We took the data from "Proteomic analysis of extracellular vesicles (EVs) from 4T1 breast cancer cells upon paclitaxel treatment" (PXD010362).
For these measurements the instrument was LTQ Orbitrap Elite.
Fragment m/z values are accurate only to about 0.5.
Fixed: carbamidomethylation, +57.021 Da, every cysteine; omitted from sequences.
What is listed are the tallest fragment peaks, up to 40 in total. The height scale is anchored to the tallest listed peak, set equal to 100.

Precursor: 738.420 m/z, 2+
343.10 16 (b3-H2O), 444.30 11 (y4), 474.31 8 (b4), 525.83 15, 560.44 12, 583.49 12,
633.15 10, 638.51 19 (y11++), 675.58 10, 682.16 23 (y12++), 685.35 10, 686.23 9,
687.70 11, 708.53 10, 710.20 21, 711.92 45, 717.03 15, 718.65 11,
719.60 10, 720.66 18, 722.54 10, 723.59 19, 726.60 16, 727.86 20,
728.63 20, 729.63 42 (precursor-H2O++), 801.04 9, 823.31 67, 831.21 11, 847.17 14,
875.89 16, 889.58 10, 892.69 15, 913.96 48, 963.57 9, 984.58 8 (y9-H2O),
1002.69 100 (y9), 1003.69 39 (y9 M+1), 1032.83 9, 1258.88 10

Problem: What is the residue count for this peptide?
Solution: Its length is 13 residues.

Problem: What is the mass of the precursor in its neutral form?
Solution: 1474.825 Da = 2 × (m/z − 1.00728).

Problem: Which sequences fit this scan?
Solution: LSCLPAFKDLIAK [0.99]

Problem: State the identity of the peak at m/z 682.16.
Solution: Peak m/z 682.16 -> y12++: the last 12 residues (SCLPAFKDLIAK), charge 2+.

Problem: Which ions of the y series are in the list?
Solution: y4, y9, y11 and y12.

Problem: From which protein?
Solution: Cytoplasmic dynein 1 heavy chain 1 (Dync1h1, Q9JHU4), residues 3936 to 3948.